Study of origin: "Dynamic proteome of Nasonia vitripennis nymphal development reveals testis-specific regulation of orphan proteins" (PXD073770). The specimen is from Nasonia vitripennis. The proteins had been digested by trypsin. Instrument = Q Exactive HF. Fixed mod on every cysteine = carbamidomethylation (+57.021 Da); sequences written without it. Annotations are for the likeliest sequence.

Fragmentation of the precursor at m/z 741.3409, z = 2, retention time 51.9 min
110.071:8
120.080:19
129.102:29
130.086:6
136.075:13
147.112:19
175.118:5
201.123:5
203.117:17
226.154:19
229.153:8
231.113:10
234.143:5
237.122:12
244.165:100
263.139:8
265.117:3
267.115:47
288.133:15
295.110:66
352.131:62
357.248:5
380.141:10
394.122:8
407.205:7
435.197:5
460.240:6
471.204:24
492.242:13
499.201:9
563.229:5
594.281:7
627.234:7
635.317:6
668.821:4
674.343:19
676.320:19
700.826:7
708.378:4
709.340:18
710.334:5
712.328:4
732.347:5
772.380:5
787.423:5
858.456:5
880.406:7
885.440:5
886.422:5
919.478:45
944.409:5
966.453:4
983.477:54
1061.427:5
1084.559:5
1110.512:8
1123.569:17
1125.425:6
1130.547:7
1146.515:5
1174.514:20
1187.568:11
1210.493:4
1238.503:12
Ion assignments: y1 147.112, y2 244.165, y3 357.248, y5 635.317, y6 772.380, y7 886.422, y8 983.477, y8 2+ 492.242, y9 1130.547, y10 1187.568, y10 2+ 594.281, b2 295.110, b3 352.131, b4 499.201, b9 1125.425, b10 1238.503, y1-H2O 129.102, y1-NH3 130.086, y2-H2O 226.154, y7-NH3 2+ 435.197, y8-CH4SO 919.478, y8-NH3 966.453, y8-CH4SO 2+ 460.240, y10-CH4SO 1123.569, b2-CH4SO 231.113, b3-CH4SO 288.133, b9-CH4SO 1061.427, b10-CH4SO 1174.514, a2 267.115, a4 471.204, prec-CH4SO 2+ 709.340, internal-PNHM[Oxidation]M 627.234, imm(H) 110.071, imm(F) 120.080
Peptide: M[Oxidation]FGFPNHM[Oxidation]MLPK
Confidence: low
Alternative assignments: M[Oxidation]FGFPNHMM[Oxidation]LPK (low)